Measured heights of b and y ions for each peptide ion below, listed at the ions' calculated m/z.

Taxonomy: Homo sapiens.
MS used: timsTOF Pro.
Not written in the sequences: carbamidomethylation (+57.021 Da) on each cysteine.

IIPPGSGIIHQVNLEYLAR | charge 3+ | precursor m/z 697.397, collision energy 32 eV
522.303 63 y4+
621.833 85 y10++
622.356 83 b7+
764.430 77 y6+
878.473 63 y7+
883.981 85 y16++
932.507 52 y17++
989.049 80 y18++
1105.600 42 y9+
1242.659 100 y10+

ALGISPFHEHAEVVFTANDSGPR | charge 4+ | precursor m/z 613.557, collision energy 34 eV
242.150 22 b3+
272.172 28 y2+
329.193 37 y3+
355.234 18 b4+
416.225 82 y4+
442.266 12 b5+
482.728 18 y9++
531.252 100 y5+
532.262 13 y10++
545.277 13 b10++
580.796 44 b11++
581.796 17 y11++
645.295 59 y6+
645.317 93 b12++
646.318 32 y12++
681.836 18 y13++
686.387 15 b7+
694.852 50 b13++
716.332 31 y7+
744.386 13 b14++
750.365 25 y14++
817.380 52 y8+
817.920 20 b15++
823.446 6 b8+
952.489 8 b9+
964.448 51 y9+
1005.477 4 y18++
1018.497 16 b19++
1048.993 11 y19++
1063.517 12 y10+
1089.548 9 b10+
1105.535 15 y20++
1160.585 20 b11+
1162.585 19 y11+
1289.627 13 b12+
1291.628 15 y12+
1362.665 3 y13+
1388.696 16 b13+

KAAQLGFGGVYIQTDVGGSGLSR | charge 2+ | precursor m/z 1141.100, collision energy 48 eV
399.235 27 b4+
633.331 63 y7+
732.400 46 y8+
773.430 68 b8+
929.520 100 b10+
1076.533 51 y11+

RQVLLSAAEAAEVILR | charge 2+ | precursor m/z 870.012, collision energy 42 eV
288.203 71 y2+
500.355 70 y4+
610.404 100 b5+
768.473 81 b7+
771.472 32 y7+
839.510 27 b8+
1129.621 22 y11+
1239.669 100 b12+

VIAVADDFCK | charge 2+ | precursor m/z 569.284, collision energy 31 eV
284.197 76 b3+
307.143 18 y2+
454.212 16 y3+
569.239 23 y4+
684.266 31 y5+
755.303 100 y6+
854.371 70 y7+
925.408 90 y8+
1038.492 36 y9+

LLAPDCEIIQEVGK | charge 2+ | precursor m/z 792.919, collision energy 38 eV
298.213 100 b3+
432.245 94 y4+
560.304 34 y5+
670.323 45 b6+
673.388 58 y6+
786.472 64 y7+
912.450 51 b8+
915.515 46 y8+
1025.534 16 b9+
1190.572 49 y10+
1287.625 34 y11+
1358.662 36 y12+

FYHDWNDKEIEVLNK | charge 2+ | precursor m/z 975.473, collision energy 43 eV
374.240 65 y3+
448.198 94 b3+
473.308 70 y4+
563.225 44 b4+
749.304 81 b5+
844.477 96 y7+
863.347 46 b6+
978.374 10 b7+
1235.512 90 b9+
1348.596 23 b10+
1502.749 31 y12+
1689.791 100 b13+

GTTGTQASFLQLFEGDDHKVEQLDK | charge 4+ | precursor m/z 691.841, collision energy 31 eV
418.193 10 b5+
498.777 88 y8++
503.282 36 y4+
617.289 54 b7+
642.315 57 y11++
706.836 88 y12++
731.393 34 y6+
780.370 88 y13++
836.912 100 y14++
851.389 25 b9+
964.473 49 b10+
996.547 24 y8+
1074.534 46 y18++
1110.053 53 y19++

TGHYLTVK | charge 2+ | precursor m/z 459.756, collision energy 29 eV
246.181 77 y2+
296.135 96 b3+
347.229 48 y3+
459.199 81 b4+
460.313 84 y4+
572.283 51 b5+
623.376 100 y5+
673.330 59 b6+
760.435 26 y6+
817.457 33 y7+

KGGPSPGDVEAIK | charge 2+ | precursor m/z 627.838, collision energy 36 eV
243.145 67 b3+
331.234 74 y3+
427.230 55 b5+
460.277 53 y4+
559.345 59 y5+
696.331 82 b8+
731.393 62 y7+
795.400 65 b9+
828.446 62 y8+
915.478 57 y9+
924.442 100 b10+
995.479 48 b11+
1012.531 58 y10+
1108.563 97 b12+
1126.574 54 y12+

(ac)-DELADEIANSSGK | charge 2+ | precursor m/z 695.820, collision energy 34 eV
291.166 8 y3+
378.198 41 y4+
471.209 10 b4+
492.241 45 y5+
563.278 100 y6+
676.362 39 y7+
715.278 9 b6+
805.405 17 y8+
828.362 10 b7+
920.432 39 y9+
991.469 17 y10+

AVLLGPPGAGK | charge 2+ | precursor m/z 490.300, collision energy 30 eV
275.171 7 y3+
284.197 13 b3+
332.193 7 y4+
429.246 23 y5+
454.302 5 b5+
526.298 81 y6+
583.320 100 y7+
696.404 47 y8+
809.488 29 y9+